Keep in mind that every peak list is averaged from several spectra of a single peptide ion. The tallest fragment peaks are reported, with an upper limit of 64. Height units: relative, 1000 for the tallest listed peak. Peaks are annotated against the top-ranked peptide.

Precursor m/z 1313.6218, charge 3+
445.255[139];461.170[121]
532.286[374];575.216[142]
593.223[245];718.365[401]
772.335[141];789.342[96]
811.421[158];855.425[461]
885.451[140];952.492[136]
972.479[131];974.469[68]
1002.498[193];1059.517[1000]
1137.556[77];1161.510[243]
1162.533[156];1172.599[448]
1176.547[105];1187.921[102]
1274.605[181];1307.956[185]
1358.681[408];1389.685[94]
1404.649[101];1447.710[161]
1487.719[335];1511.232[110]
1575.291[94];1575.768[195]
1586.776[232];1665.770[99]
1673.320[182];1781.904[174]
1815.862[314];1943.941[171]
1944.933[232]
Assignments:
  445.26 y4
  461.17 b4-H2O
  532.29 y5
  575.22 b5-H2O
  593.22 b5
  718.37 y6
  789.34 b7
  855.43 y7
  1002.50 y8
  1059.52 y9
  1137.56 y19++
  1161.51 b10
  1162.53 b10 isotope
  1172.60 y10
  1187.92 y30+++
  1274.61 b11
  1307.96 precursor-NH3+++
  1358.68 y11
  1389.69 y23++
  1487.72 y12
  1575.77 y26++
  1665.77 b14
  1944.93 y16
Shortlist:
1) FDDTNPVKEDIEYVESIKN[Deamidated]DVEWLGFHWSGNVR, 98%
Modified residues: deamidation on N19
Molecular formula: C178H256N44O58
Monoisotopic mass: 3937.8435 Da
Explained intensity: 71%
Protein's organism: Escherichia coli
Order not shown by the fragments: F1-D3, T4-N5, P6-V7, K8-D10, E12-V14, E15-I17, K18-V21, G30-R33

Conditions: Source organism: Escherichia coli. Fragment ions were generated by HCD.